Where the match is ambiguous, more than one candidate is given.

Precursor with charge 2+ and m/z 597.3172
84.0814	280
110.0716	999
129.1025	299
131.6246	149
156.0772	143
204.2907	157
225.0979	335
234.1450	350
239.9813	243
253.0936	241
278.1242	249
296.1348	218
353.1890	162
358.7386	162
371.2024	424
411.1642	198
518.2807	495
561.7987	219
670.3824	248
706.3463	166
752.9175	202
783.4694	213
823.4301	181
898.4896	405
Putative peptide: ASHDITVVHSK [tentative] / ASHDLTVVHSK [tentative]
Measured neutral mass: 1192.620 Da
Peak identities (top candidate): [(234.15, "y2"), (371.20, "y3"), (670.38, "y6"), (783.47, "y7"), (898.49, "y8"), (518.28, "y9(2+)"), (561.80, "y10(2+)"), (296.13, "b3"), (411.16, "b4"), (823.43, "b8"), (129.10, "y1-H2O"), (353.19, "y3-H2O"), (278.12, "b3-H2O"), (706.35, "b7-H2O"), (225.10, "internal SH"), (253.09, "internal HD"), (84.08, "immonium K-NH3"), (110.07, "immonium H")]

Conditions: The sample was taken from Arabidopsis thaliana. Sample details: material: seedlings; time: 8 days growth, 6 h biotin labelling; medium: liquid medium; extract: streptavidin-purified biotinylated proteins, on-bead trypsin digest. Protease used: trypsin. MS/MS acquired on Q Exactive Plus.